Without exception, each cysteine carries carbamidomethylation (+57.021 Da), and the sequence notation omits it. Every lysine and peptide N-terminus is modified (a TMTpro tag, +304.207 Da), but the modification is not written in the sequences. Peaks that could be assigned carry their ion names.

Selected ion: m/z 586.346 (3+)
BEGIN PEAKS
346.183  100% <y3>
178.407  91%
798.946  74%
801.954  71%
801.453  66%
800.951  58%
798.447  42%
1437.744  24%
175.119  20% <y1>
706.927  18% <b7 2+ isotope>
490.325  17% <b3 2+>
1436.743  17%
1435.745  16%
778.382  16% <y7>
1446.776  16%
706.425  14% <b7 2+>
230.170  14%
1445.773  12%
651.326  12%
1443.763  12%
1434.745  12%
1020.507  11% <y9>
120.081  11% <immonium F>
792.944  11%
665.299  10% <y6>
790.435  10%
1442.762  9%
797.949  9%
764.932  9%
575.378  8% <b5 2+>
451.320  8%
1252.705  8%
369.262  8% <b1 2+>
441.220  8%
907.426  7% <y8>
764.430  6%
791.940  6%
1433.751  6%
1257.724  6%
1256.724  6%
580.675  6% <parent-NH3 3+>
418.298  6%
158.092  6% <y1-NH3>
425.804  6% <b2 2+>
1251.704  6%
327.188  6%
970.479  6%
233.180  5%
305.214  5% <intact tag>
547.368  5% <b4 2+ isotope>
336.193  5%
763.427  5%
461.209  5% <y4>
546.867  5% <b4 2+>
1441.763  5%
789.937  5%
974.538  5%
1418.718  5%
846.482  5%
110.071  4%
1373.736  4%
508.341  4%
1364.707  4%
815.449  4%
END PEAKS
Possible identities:
1. KLEIGFN(+0.98)GNR - near certain, 99%
Mods: deamidation on N7
Elemental formula: C66[13C]14H131N17[15N]4O22
Explained intensity: 28%
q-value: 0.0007
Source protein: Transmembrane 9 superfamily member 3 (TM9SF3, Q9HD45)
Taxon: Homo sapiens
Observed mass: 1756.016 Da
Order not fixed by the main ion series: G8-N9

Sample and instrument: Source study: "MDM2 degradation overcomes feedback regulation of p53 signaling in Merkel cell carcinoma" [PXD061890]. The sample derives from Homo sapiens. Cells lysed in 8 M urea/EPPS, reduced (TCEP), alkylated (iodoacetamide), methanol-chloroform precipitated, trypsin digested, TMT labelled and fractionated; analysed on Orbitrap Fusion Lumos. Proteins were subjected to digestion with trypsin. Acquired on Orbitrap Fusion Lumos with HCD.